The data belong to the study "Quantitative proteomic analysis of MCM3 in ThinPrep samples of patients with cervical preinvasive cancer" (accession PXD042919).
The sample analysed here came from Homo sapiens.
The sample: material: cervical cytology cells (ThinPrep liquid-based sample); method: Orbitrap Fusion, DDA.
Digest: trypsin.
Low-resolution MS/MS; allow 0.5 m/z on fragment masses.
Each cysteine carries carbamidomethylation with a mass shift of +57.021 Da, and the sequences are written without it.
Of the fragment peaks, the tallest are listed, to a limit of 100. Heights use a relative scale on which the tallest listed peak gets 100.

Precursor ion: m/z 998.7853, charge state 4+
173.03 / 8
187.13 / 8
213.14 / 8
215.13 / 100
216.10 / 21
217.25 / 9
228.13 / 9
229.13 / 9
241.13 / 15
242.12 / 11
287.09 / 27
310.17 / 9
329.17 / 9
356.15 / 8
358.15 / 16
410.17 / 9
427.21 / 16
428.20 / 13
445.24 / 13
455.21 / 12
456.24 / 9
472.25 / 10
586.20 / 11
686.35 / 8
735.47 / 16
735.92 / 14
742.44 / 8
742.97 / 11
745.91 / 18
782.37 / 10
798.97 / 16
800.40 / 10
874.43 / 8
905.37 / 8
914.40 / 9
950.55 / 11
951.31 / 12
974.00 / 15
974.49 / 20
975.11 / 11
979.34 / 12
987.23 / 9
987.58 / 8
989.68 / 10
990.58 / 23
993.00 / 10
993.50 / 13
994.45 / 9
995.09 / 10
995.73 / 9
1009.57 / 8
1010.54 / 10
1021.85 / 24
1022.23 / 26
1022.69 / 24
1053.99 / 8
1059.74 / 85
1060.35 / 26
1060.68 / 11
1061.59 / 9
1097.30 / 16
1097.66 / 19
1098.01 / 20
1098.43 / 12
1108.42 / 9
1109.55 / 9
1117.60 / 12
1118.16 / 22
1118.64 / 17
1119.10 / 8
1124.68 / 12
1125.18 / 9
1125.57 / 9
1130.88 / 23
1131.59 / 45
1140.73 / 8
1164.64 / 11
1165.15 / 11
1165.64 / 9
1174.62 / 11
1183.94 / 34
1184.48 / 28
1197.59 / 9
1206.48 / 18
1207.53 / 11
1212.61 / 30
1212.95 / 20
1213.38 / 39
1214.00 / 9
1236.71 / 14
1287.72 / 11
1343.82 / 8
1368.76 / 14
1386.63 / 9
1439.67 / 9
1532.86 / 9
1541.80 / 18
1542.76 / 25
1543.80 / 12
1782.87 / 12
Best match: unknown